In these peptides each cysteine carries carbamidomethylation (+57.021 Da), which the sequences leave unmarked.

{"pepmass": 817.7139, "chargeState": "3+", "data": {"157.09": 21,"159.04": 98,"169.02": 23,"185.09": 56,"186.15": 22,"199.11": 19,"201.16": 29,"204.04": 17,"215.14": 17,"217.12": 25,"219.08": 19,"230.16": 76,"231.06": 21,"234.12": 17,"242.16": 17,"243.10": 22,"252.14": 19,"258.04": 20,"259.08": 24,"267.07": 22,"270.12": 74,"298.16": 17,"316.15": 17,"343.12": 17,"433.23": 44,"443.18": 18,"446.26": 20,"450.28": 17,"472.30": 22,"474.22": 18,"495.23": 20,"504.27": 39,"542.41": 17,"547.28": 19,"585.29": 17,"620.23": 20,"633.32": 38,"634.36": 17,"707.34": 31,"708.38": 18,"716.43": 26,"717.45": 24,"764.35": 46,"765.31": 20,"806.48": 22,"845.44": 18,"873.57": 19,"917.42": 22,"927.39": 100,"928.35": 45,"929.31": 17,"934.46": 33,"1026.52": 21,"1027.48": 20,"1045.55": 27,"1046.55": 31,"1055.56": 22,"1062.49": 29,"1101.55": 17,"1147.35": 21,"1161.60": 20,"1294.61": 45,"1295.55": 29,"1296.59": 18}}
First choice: SAALEEVLDK[Label:13C(6)15N(2)]DDMVYMEAYDK[Label:13C(6)15N(2)] - 0.99
Formula: C93[13C]12H163N19[15N]4O39S2
Theoretical neutral mass: 2450.1204 Da
Precursor mass error: -0.2 ppm
Bond coverage: 12 of 20
Protein match: Exportin-4 (XPO4, Q9C0E2)
Residues: 385-405
Taxon: Homo sapiens
Stretches of unproven order: S1-A2, E6-D12, D20-K21
Fragment ions:
927.39 y7
159.04 b2
230.16 b3
270.12 y2
764.35 y6
928.35 y7 M+1
1294.61 b12
433.23 y3
504.27 y4
633.32 y5
1295.55 b12 M+1
217.12 y3^2
472.30 b5
1026.52 y8
1147.35 y19^2
1161.60 b11-H2O
765.31 y6 M+1
252.14 y2-H2O
343.12 b4
634.36 y5 M+1

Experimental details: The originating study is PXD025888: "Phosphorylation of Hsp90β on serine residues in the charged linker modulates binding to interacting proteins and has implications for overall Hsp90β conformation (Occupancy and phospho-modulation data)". Sample organism: Homo sapiens. The mass spectrometer was Orbitrap Fusion. Fragment m/z values are accurate only to about 0.5.